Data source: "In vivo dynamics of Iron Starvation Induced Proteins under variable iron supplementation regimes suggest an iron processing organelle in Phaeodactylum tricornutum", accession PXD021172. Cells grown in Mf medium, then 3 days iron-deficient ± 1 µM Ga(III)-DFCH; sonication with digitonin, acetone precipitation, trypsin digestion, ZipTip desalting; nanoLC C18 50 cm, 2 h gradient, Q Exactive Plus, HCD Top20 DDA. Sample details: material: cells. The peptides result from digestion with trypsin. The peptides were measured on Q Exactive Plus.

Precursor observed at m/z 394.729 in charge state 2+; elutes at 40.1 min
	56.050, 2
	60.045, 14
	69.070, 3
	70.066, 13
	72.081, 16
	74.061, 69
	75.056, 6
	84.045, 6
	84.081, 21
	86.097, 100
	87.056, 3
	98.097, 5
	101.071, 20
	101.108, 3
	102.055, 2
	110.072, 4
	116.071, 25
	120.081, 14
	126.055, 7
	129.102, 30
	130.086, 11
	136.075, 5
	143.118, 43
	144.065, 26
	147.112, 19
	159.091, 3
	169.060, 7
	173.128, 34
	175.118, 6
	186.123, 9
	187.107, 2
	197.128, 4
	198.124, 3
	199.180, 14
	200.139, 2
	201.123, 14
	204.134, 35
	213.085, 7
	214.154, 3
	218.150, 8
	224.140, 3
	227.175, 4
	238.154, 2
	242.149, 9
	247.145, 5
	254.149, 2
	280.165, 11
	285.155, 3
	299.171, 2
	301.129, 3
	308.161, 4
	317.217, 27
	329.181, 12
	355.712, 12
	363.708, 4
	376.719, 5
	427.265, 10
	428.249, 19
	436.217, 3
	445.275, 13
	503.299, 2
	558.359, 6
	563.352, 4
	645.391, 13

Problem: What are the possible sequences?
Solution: [+42.0106]-TSLQLGK [very high]

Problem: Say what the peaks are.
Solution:
60.045 imm(S)
74.061 imm(T)
84.045 imm(Q-NH3)
84.081 imm(K-NH3)
86.097 imm(L/I)
101.071 imm(Q)
101.108 imm(K)
116.071 a1
129.102 y1-H2O
130.086 y1-NH3
144.065 b1
147.112 y1
186.123 y2-H2O
187.107 y2-NH3
204.134 y2
213.085 b2-H2O
299.171 int(QLG)
317.217 y3
329.181 int(SLQ)
427.265 y4-H2O
428.249 y4-NH3
445.275 y4
558.359 y5
645.391 y6

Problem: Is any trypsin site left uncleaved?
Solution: The peptide contains none.